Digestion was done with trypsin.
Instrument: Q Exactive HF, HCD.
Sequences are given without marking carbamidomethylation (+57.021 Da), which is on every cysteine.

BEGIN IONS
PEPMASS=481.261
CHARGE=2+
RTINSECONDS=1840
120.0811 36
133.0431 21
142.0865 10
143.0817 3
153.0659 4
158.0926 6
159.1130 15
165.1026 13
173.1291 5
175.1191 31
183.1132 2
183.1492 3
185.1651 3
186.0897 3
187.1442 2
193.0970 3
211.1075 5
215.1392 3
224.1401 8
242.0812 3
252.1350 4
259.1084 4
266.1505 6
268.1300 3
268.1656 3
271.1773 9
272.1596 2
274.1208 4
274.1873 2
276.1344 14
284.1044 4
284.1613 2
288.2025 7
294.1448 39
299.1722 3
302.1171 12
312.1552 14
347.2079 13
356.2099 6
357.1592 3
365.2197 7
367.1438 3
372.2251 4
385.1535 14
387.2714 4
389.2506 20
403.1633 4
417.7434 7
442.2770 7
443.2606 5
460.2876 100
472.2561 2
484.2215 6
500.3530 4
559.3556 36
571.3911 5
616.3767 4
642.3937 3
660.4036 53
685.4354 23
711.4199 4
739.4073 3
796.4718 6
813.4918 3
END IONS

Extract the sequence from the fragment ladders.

The uncharged mass of the precursor at m/z 481.261 (2+) is 960.507 Da.

y series, reading in from the C-terminus, initial value water plus a proton (19.018):
y1 175.1191: +156.1013 = R
y2 288.2025: +113.0834 = L/I
y3 389.2506: +101.0481 = T
y4 460.2876: +71.0370 = A
y5 559.3556: +99.0680 = V
y6 660.4036: +101.0480 = T
MH+ - last y ion: 301.11 = a gap that could be D + W

b series, N-terminal end first, starting from the mass of a proton (1.007):
b ion 302.1171: +301.1098 = a gap that could be D + W
b ion 403.1633: +101.0462 = T

Combined: {301.1098}TVATLR. These steps give only the mass of each gap. Leu and Ile weigh the same, so both are written L.

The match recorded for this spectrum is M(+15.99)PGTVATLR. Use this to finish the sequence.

The gap of 301.1098 is M(+15.99)PG, calculated 301.110.
Calculated mass 960.506 Da; observed 960.507 Da.

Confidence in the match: very high
Explained peaks: 158.0926: y1-NH3, 175.1191: y1, 187.1442: int. TL-CO, 215.1392: int. TL, 271.1773: y2-NH3, 272.1596: int. TVA, 274.1208: a3, 284.1044: b3-H2O, 288.2025: y2, 302.1171: b3, 372.2251: y3-NH3, 385.1535: b4-H2O, 389.2506: y3, 403.1633: b4, 442.2770: y4-H2O, 443.2606: y4-NH3, 460.2876: y4, 472.2561: prec-H2O^2+, 484.2215: b5-H2O, 559.3556: y5, 642.3937: y6-H2O, 660.4036: y6, 796.4718: y8-H2O
Likely co-fragmented peptide: FQNALLVR, charge 2, m/z 480.78; its peaks: 274.1873: y2, 276.1344: b2, 387.2714: y3, 500.3530: y4, 571.3911: y5, 685.4354: y6, 813.4918: y7